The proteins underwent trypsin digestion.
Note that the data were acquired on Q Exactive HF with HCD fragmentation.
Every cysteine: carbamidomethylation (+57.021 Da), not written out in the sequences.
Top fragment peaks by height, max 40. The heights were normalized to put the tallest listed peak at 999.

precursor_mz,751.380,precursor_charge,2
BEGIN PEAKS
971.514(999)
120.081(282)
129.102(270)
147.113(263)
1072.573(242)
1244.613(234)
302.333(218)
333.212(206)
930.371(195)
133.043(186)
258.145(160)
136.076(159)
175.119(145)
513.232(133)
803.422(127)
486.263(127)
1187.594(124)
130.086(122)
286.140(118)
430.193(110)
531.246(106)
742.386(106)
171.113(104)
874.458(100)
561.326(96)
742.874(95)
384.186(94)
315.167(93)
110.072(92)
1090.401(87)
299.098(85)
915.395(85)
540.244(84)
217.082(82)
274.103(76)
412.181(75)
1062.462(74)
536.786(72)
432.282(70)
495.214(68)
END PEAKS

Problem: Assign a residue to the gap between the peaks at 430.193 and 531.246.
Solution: A gap of 101.053 fits threonine (T), residue mass 101.048.

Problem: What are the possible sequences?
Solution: SGLGDTPANQEVSVK - confident

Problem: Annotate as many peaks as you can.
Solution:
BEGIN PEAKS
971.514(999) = y9
120.081(282) = none
129.102(270) = y1-H2O
147.113(263) = y1
1072.573(242) = y10
1244.613(234) = y12
302.333(218) = none
333.212(206) = y3
930.371(195) = none
133.043(186) = none
258.145(160) = b3
136.076(159) = none
175.119(145) = none
513.232(133) = b6-H2O
803.422(127) = y7
486.263(127) = y9^2
1187.594(124) = y11
130.086(122) = y1-NH3
286.140(118) = int LGD
430.193(110) = b5
531.246(106) = b6
742.386(106) = none
171.113(104) = int GL
874.458(100) = y8
561.326(96) = y5
742.874(95) = precursor-NH3^2
384.186(94) = int TPAN
315.167(93) = b4
110.072(92) = none
1090.401(87) = none
299.098(85) = none
915.395(85) = none
540.244(84) = int PANQE
217.082(82) = int DT
274.103(76) = int GDT
412.181(75) = b5-H2O
1062.462(74) = none
536.786(72) = y10^2
432.282(70) = y4
495.214(68) = none
END PEAKS

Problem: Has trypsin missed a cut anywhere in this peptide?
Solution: Zero missed sites.